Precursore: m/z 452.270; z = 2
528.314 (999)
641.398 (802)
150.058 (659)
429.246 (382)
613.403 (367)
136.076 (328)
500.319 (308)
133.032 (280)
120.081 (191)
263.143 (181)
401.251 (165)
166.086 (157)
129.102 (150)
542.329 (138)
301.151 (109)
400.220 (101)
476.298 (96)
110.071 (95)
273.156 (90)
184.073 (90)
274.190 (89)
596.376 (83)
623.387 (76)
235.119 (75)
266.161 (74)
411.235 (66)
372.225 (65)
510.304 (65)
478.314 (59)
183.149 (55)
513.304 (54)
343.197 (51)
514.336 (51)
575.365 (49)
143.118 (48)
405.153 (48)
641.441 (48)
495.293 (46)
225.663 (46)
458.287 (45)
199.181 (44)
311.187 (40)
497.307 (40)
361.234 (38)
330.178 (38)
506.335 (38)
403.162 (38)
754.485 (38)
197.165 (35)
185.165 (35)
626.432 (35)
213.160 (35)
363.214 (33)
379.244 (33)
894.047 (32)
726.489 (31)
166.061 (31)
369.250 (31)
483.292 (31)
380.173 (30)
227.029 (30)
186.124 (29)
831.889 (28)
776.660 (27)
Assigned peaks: 150.058 y1 +M; 263.143 y2 +I; 186.124 b2 +KG; 273.156 b3 +S; 330.178 b4 +G; 429.246 b5 +V; 528.314 b6 +V; 641.398 b7 +I; 754.485 b8 +I; 411.235 b5-H2O; 510.304 b6-H2O; 623.387 b7-H2O; 401.251 a5; 500.319 a6; 613.403 a7; 726.489 a8; 185.165 int. VI-CO; 213.160 int. VI; 301.151 int. GSGV; 343.197 int. SGVV; 369.250 int. GVVI
Putative peptide: KGSGVVIIM (99%)
Calculated monoisotopic mass: 902.5259 Da
Share of listed intensity explained: 59%
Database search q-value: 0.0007
Neutral mass: 902.525 Da
Stretches of unproven order: K1-G2

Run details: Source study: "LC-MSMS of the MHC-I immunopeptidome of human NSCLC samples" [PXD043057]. Biological source: Homo sapiens. Conditions of this sample: material: lung tumor tissue; clinical group: non-small cell lung carcinoma; extract: MHC class I immunoprecipitation (W6/32), eluted peptides. Peptides analyzed as is, no protease digest. Data were collected on orbitrap.